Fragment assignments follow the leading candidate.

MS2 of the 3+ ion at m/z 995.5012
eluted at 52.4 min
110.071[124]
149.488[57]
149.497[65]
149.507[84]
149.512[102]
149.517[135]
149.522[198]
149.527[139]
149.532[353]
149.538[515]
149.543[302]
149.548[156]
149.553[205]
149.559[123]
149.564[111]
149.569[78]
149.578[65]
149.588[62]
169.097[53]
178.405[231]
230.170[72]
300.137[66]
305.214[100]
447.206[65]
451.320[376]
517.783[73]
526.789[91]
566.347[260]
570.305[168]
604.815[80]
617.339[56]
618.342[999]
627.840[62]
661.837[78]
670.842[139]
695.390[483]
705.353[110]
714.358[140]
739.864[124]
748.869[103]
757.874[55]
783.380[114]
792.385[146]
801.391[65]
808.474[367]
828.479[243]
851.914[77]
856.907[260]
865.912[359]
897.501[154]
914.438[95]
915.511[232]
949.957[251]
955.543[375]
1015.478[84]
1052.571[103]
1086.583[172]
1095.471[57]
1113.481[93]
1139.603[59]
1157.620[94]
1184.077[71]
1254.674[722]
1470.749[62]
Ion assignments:
451.320 → y(1)
566.347 → y(2)
695.390 → y(3)
808.474 → y(4)
955.543 → y(5)
1086.583 → y(6)
1157.620 → y(7)
1254.674 → y(8)
627.840 → y(8)²⁺
1470.749 → y(10)
1184.077 → y(19)²⁺
618.342 → b(3)
828.479 → b(5)
915.511 → b(6)
1052.571 → b(7)
526.789 → b(7)²⁺
1139.603 → b(8)
570.305 → b(8)²⁺
670.842 → b(10)²⁺
714.358 → b(11)²⁺
757.874 → b(12)²⁺
801.391 → b(13)²⁺
865.912 → b(14)²⁺
914.438 → b(15)²⁺
949.957 → b(16)²⁺
1015.478 → b(17)²⁺
897.501 → b(6)-H2O
517.783 → b(7)-H2O²⁺
604.815 → b(9)-H2O²⁺
661.837 → b(10)-H2O²⁺
705.353 → b(11)-H2O²⁺
748.869 → b(12)-H2O²⁺
792.385 → b(13)-H2O²⁺
856.907 → b(14)-H2O²⁺
169.097 → PA internal
300.137 → PAM internal
447.206 → PAMF internal
110.071 → Imm-H
305.214 → tag ion
Sequence: (+304.21)-PTDPLSHSSNSSSEPAMFIEDK(+304.21), probability 0.99
Molecular formula: C116[13C]14H204N28[15N]4O45S
Calculated monoisotopic mass: 2983.4730 Da
Backbone bonds with an ion: 17 of 21
Species: Homo sapiens
Residues whose order the peaks leave open: P1-D3, P4-L5, S9-N10

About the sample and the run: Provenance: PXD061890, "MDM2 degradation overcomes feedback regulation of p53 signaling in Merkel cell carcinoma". The sample under study is from Homo sapiens. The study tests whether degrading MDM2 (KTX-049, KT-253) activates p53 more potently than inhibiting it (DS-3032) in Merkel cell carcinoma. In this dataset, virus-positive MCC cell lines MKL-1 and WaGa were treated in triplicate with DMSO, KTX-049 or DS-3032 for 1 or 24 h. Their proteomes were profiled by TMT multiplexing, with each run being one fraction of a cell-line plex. The protease here was trypsin. Acquisition: HCD on Orbitrap Fusion Lumos.